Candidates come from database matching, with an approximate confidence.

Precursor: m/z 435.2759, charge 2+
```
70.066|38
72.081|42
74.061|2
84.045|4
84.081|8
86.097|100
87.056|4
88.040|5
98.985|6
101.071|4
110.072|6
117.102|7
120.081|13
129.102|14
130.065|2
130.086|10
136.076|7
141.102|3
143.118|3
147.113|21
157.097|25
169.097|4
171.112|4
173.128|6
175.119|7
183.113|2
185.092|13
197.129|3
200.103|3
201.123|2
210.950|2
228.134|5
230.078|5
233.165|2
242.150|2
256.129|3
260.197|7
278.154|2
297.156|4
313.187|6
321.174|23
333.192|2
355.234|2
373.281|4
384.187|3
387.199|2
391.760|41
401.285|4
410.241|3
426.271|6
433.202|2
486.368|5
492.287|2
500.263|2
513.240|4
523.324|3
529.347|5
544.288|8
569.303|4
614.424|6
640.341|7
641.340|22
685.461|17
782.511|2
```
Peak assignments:
147.11: y1
260.20: y2
373.28: y3
486.37: y4
614.42: y5
685.46: y6
782.51: y7
391.76: y7²⁺
185.09: b2
256.13: b3
384.19: b4
129.10: y1-H2O
130.09: y1-NH3
157.10: a2
228.13: a3
426.27: precursor-H2O²⁺
141.10: int(PA-CO)
169.10: int(PA)
200.10: int(AQ)
242.15: int(QI)
297.16: int(PAQ)
313.19: int(AQI)
355.23: int(QIL)
410.24: int(PAQI)
523.32: int(PAQIL)
70.07: immonium P
84.05: immonium Q-NH3
84.08: immonium K-NH3
86.10: immonium L/I
101.07: immonium Q
Best hit: SPAQILIK (0.99)
Modified residues: none; Share of listed intensity explained: 62%; Backbone bonds with an ion: 7 of 7; Measured neutral mass: 868.537 Da; Order taken from the database: none

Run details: The sample: material: salivary glands (mature females); extract: soluble protein, trypsin digest. Proteins were proteolysed with trypsin. Run on Q Exactive Plus.